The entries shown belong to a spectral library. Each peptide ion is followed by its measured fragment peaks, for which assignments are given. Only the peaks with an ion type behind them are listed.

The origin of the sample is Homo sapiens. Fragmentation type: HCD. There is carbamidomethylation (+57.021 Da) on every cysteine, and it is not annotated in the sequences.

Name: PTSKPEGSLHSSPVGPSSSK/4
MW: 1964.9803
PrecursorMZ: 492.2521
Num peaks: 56
127.086 9 internal GP-CO
129.102 75 y1-H2O
130.086 11 y1-NH3
147.112 18 y1
155.081 7 internal GP
157.097 6 internal VG
169.133 20 internal PV-CO
171.112 23 a2
189.087 5 internal TS
197.128 6 internal PV
199.107 13 b2
201.123 5 internal SL
216.133 22 y2-H2O
224.102 4 internal GPS-H2O
225.098 4 internal HS
227.102 4 internal PE
234.144 17 y2
242.114 4 internal GPS
253.134 17 y5++
254.150 5 internal PVG
268.128 10 b3-H2O
281.645 5 y6++
286.139 6 b3
317.181 4 internal TSK
321.176 21 y3
345.513 26 b10+++
371.156 4 internal PEGS
374.523 16 b11+++
379.704 24 y8++
383.690 6 b8-H2O++
403.533 10 b12+++
408.207 19 y4
414.235 7 b4
440.231 7 b9-H2O++
449.235 15 b9++
487.252 7 y5-H2O
505.259 35 y5
517.765 17 b10++
526.262 5 y11-H2O++
544.270 11 y6-H2O
552.279 13 b11-H2O++
561.284 7 b11++
562.281 100 y6
595.791 28 b12-H2O++
604.796 13 b12++
621.297 9 internal PEGSLH
661.348 25 y7
728.357 4 y15++
731.372 4 b15++
758.401 40 y8
767.877 7 y16-H2O++
776.881 15 y16++
784.383 8 b8
845.432 11 y9
897.460 9 b9
932.469 11 y10
Confidence in the match: 99%